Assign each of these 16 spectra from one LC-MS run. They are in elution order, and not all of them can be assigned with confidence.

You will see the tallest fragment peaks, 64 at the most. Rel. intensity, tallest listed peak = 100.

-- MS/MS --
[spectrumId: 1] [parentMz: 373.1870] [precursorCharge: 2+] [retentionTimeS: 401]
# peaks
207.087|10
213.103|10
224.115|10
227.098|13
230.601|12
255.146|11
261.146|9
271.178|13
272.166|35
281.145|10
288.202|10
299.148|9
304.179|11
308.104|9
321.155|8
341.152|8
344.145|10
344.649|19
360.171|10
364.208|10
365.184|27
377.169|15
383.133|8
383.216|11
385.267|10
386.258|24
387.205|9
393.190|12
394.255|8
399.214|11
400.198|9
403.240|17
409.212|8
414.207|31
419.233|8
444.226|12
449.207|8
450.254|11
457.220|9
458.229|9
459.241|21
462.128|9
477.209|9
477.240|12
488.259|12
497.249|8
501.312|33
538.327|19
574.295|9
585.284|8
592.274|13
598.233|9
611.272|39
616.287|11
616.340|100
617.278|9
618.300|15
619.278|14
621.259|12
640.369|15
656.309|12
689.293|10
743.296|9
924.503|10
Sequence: unidentified

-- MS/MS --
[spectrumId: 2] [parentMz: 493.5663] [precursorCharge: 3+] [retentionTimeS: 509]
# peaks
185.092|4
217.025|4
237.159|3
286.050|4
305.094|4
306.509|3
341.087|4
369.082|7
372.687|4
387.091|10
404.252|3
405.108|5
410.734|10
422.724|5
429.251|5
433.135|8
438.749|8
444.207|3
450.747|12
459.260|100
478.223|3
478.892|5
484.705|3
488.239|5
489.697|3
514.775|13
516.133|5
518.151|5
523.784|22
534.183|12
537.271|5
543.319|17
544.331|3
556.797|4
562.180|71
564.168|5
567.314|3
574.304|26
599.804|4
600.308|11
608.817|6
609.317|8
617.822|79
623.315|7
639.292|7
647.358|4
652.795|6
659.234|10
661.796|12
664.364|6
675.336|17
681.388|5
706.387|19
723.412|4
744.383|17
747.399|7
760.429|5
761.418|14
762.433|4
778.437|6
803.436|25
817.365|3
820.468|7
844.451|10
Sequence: not identified

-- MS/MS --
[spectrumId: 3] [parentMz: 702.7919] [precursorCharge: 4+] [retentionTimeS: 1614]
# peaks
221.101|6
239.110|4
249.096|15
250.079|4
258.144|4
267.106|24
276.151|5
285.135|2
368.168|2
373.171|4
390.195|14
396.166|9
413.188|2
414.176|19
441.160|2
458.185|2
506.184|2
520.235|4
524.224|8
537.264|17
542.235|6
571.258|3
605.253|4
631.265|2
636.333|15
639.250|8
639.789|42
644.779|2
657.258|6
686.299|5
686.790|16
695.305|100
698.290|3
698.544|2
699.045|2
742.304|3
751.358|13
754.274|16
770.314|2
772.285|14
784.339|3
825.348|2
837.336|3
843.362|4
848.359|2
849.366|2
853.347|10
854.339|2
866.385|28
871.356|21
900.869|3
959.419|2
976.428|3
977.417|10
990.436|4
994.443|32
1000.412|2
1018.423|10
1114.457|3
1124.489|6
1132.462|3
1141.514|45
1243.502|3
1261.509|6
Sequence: no confident match

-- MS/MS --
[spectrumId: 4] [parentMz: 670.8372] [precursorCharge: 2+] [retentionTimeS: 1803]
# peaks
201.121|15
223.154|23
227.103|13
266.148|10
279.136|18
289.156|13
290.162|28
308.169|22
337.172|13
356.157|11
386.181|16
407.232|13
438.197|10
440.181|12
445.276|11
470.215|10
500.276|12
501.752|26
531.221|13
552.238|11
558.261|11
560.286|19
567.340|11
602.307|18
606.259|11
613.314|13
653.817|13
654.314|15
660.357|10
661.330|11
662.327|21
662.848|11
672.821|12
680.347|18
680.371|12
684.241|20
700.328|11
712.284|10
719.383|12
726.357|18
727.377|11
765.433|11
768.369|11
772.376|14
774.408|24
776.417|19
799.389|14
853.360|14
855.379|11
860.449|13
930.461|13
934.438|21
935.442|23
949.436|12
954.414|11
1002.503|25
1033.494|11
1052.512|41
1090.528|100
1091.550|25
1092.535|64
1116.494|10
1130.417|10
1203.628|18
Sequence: none found

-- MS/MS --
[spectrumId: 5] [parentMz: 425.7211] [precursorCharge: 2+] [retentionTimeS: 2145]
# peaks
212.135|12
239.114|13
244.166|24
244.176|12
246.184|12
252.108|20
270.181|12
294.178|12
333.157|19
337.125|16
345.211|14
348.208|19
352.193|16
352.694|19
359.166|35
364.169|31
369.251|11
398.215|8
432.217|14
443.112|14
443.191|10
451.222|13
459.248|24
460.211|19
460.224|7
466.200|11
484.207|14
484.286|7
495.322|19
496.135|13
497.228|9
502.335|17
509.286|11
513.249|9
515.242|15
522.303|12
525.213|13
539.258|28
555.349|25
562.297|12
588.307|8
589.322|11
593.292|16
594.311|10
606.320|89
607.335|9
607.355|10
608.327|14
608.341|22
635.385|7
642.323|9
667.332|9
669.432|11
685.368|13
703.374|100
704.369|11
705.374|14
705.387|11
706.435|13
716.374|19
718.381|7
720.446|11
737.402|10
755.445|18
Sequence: FPFNTPK
Confidence: 85%
Mods: none | Formula: C42H59N9O10 | Monoisotopic mass: 849.4385 Da | Explained intensity: 27% | Source protein: Asparagine synthetase [glutamine-hydrolyzing] (ASNS, P08243)
Peak identities:
* 244.166 = y2
* 345.211 = y3
* 459.248 = y4
* 606.320 = y5
* 703.374 = y6
* 352.193 = y6++
* 588.307 = y5-H2O
* 685.368 = y6-H2O

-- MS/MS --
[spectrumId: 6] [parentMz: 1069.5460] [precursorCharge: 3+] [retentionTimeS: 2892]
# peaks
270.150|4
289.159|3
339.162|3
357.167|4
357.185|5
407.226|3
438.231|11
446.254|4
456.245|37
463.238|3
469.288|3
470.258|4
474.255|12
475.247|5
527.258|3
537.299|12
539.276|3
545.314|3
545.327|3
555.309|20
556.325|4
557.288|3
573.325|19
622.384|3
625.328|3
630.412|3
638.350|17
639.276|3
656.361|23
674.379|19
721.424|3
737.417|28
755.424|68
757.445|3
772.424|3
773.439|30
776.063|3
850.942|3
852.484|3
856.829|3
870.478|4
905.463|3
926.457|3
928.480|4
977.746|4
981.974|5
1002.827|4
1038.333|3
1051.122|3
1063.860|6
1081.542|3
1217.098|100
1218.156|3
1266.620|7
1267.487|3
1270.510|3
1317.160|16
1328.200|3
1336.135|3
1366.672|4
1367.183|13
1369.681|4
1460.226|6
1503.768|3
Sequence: none found

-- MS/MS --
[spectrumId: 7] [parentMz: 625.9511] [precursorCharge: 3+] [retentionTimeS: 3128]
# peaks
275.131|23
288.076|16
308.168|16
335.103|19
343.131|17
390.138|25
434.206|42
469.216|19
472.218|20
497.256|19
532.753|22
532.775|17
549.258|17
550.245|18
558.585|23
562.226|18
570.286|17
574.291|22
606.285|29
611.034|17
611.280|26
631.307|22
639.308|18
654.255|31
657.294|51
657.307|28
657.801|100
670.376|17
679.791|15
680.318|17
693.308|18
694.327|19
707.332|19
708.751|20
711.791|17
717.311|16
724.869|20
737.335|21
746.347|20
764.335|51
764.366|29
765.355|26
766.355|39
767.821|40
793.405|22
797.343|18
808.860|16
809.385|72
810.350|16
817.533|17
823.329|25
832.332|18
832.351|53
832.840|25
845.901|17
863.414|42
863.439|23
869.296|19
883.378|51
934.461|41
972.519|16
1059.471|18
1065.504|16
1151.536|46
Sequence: unidentified

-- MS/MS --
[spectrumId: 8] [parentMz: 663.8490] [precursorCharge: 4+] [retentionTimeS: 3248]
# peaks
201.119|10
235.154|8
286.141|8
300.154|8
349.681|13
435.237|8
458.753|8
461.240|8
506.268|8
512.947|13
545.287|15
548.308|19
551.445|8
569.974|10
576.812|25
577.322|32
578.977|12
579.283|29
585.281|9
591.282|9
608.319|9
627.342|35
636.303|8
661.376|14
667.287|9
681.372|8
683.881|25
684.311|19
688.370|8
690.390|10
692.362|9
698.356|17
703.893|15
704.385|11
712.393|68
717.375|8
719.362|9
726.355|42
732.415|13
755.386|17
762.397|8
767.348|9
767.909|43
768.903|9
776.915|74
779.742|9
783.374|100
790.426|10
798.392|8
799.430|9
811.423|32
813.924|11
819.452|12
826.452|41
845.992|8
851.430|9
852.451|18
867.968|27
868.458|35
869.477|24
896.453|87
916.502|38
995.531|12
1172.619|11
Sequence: not identified

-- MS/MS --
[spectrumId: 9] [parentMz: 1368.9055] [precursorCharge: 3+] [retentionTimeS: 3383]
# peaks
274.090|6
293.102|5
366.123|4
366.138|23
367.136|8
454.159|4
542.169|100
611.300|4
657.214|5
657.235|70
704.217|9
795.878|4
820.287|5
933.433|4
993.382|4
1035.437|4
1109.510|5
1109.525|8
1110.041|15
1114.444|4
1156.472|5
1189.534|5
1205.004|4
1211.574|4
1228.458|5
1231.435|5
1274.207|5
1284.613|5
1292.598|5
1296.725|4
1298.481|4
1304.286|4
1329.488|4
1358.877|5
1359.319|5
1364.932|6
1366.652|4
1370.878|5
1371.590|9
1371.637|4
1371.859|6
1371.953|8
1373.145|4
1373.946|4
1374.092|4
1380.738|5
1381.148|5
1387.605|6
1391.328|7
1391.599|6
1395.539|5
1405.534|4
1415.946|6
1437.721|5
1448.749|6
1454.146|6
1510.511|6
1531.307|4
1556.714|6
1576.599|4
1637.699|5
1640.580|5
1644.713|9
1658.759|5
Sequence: unknown

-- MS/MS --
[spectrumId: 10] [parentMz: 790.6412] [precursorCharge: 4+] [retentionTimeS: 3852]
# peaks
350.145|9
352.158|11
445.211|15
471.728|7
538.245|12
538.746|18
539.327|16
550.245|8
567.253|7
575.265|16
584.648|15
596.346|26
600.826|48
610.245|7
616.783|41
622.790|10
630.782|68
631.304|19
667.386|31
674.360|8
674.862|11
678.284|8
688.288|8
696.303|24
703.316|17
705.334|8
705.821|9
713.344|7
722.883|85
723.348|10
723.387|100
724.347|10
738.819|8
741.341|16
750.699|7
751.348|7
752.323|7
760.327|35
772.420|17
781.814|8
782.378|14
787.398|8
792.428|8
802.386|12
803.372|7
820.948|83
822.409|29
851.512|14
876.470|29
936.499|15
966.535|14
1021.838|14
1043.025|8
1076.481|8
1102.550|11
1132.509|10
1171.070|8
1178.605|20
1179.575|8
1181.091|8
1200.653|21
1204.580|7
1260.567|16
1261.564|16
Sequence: unidentified

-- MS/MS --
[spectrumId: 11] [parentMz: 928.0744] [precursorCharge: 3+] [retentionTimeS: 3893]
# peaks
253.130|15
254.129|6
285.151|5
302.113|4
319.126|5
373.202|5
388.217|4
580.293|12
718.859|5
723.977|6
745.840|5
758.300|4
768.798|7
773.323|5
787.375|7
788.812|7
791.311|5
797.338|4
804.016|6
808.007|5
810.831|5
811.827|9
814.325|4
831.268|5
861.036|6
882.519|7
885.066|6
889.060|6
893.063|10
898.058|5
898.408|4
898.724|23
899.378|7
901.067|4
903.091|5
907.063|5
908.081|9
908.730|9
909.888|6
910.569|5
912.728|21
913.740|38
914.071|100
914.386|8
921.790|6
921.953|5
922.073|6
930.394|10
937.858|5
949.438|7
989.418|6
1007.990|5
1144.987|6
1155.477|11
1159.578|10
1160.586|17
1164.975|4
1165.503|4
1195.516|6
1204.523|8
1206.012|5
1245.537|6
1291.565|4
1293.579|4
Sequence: none found

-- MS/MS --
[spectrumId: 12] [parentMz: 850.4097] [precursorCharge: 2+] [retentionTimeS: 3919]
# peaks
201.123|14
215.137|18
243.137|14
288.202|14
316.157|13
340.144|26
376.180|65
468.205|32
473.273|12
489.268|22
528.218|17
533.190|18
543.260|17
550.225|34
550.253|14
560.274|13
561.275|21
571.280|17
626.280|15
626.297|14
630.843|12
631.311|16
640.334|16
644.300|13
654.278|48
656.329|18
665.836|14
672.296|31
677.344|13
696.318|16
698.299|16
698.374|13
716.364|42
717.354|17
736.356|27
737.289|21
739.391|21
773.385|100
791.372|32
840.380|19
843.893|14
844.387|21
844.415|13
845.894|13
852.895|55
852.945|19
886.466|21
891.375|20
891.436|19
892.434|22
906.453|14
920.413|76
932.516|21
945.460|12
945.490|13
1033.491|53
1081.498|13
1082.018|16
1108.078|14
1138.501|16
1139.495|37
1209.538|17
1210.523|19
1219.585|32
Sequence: no confident match

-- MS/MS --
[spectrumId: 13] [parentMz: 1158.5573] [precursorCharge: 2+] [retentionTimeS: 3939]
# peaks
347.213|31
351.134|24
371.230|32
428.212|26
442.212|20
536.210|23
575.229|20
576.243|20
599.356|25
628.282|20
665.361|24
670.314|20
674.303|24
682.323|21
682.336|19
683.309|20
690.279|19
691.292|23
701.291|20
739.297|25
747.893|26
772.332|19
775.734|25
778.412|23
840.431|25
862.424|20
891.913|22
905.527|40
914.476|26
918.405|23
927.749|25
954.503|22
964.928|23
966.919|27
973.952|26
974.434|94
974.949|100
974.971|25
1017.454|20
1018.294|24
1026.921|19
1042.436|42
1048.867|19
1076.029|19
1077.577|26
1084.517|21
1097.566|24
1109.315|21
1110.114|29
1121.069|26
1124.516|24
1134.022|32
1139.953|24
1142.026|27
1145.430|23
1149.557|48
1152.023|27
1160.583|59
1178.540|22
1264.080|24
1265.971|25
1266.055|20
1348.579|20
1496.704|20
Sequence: no confident match

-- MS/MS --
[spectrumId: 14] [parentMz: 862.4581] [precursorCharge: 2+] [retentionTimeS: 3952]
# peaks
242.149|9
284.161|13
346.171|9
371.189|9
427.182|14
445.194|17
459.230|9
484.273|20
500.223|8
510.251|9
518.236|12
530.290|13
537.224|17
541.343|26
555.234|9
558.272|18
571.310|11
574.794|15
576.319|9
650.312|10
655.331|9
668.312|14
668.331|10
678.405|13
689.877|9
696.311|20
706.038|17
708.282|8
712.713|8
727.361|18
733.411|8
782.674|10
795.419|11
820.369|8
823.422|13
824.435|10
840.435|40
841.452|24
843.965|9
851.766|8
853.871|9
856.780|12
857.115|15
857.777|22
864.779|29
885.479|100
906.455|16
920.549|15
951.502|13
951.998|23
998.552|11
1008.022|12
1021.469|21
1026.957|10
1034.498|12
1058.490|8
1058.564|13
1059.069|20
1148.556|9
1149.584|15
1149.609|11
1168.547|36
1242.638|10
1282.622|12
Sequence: no peptide assigned

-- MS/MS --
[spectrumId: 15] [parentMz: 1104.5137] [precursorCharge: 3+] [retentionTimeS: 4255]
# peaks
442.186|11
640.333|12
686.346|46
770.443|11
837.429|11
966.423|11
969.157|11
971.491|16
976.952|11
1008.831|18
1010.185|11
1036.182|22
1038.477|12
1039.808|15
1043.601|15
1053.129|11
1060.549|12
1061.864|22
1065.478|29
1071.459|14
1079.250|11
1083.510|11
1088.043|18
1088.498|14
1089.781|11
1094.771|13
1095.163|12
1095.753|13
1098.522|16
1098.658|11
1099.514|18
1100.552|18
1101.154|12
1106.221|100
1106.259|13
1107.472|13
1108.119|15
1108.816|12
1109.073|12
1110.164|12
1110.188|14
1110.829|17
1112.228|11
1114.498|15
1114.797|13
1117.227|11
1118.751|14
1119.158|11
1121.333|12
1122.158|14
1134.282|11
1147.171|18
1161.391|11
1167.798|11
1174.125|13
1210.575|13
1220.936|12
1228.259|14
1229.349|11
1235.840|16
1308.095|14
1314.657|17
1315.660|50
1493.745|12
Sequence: unassigned

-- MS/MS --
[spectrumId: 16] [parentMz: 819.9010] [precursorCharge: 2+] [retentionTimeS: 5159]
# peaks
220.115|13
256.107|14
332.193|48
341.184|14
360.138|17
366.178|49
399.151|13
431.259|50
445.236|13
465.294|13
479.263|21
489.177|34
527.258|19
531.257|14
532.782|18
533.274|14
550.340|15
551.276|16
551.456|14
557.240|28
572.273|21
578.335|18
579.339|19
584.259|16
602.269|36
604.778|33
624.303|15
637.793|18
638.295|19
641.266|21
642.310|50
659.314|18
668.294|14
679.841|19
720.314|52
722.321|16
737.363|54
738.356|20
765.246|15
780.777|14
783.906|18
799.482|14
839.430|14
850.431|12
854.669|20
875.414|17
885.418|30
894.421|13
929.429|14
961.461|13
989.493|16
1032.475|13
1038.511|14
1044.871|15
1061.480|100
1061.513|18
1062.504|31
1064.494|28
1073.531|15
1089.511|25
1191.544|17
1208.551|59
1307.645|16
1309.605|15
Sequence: not identified

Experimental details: The sample analysed here came from Homo sapiens. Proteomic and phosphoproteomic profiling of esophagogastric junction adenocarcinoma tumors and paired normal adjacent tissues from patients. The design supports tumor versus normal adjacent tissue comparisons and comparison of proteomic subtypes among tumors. Tissue ground under liquid nitrogen, lysed, TCA precipitated, trypsin digested; phosphopeptides enriched by IMAC; nanoElute reversed-phase gradient, timsTOF Pro in PASEF mode. Conditions of this sample: material: esophagogastric junction tissue. The digesting enzyme was trypsin.